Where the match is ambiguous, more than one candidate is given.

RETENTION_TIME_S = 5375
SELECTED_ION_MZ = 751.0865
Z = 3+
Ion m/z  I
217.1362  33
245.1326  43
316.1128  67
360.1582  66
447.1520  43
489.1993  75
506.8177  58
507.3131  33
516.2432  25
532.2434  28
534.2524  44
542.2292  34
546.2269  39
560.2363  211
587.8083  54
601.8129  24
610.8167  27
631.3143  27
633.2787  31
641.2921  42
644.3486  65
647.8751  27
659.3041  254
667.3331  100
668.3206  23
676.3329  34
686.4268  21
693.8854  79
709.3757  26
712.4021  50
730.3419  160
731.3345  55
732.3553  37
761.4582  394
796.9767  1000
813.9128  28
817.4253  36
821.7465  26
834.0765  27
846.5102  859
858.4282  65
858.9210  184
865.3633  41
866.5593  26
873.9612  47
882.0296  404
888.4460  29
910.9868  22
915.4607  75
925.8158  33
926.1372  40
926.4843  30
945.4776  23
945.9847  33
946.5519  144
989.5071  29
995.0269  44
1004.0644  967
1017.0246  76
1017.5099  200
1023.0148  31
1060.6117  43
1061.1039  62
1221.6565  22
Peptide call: MIDQ[Deamidated]AVAPLLADGRIPISTLR [90%]
Precursor error: -1.3 ppm | Explained intensity: 71% | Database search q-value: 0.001 | Measured neutral mass: 2250.238 Da | Order taken from the database: P8-D12, G13-I15, P16-R21
Peaks accounted for: y6 (686.43) | y9 2+ (506.82) | y14 2+ (761.46) | y15 2+ (796.98) | y16 2+ (846.51) | y17 2+ (882.03) | y18 2+ (946.55) | y19 2+ (1004.06) | y20 2+ (1060.61) | b2 (245.13) | b3 (360.16) | b4 (489.20) | b5 (560.24) | b6 (659.30) | b7 (730.34) | y12-NH3 2+ (647.88) | b5-H2O (542.23) | b6-H2O (641.29) | a2 (217.14) | a5 (532.24) | a6 (631.31) | int. DQ[Deamidated]A (316.11)

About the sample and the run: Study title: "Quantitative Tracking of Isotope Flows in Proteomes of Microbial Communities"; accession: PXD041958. Sample conditions: organism: acid mine drainage microbial community; material: biofilm; time: time point 0; setting: laboratory bioreactor, 40 °C, aerobic. Digestion was done with trypsin. Fragmentation: CID; instrument: LTQ Orbitrap Velos.